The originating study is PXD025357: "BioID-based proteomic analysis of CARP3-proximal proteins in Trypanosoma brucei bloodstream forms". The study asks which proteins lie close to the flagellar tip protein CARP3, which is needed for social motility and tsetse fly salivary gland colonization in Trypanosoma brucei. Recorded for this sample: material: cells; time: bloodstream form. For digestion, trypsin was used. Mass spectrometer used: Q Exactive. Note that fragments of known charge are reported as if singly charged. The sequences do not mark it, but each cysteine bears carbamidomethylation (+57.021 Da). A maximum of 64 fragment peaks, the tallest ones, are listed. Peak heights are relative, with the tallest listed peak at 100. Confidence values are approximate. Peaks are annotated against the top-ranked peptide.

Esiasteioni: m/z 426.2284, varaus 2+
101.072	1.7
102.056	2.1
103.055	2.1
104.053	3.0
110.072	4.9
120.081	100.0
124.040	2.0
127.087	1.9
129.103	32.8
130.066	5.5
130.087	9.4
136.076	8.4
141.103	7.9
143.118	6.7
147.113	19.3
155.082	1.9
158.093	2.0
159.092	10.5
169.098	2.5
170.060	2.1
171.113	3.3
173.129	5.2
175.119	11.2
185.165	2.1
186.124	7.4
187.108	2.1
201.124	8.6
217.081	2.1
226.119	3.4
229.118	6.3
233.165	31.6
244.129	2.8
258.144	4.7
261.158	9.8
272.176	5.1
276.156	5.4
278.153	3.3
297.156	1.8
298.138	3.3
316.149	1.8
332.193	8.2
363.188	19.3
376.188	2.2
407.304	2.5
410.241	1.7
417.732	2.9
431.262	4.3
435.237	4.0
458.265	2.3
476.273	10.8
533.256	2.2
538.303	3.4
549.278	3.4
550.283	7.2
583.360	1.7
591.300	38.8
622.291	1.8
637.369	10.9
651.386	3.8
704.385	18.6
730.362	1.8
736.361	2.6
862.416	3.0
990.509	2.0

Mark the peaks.
102.06: immonium E
120.08: immonium F
129.10: y1-H2O
130.09: y1-NH3
147.11: y1
173.13: IS-CO internal
201.12: IS internal
217.08: SE internal
229.12: LD internal
233.17: a2
258.14: y2-H2O
261.16: b2
276.16: y2
298.14: DIS-H2O internal
316.15: DIS internal
363.19: y3
376.19: b3
458.27: y4-H2O
476.27: y4
591.30: y5
704.39: y6

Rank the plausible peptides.
FLDISEK
Estimated confidence: 0.99

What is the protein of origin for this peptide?
IFT80/172/WDR35 TPR domain-containing protein (Tb10.70.6920, Q38CC3), residues 1605 to 1611; the same sequence is also encoded elsewhere (other genes: 1).

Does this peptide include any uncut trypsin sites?
No site was missed.

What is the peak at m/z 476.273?
The m/z 476.273 peak is y4, meaning the last 4 residues (ISEK), charge 1+.

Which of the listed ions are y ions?
y1, y2, y3, y4, y5 and y6.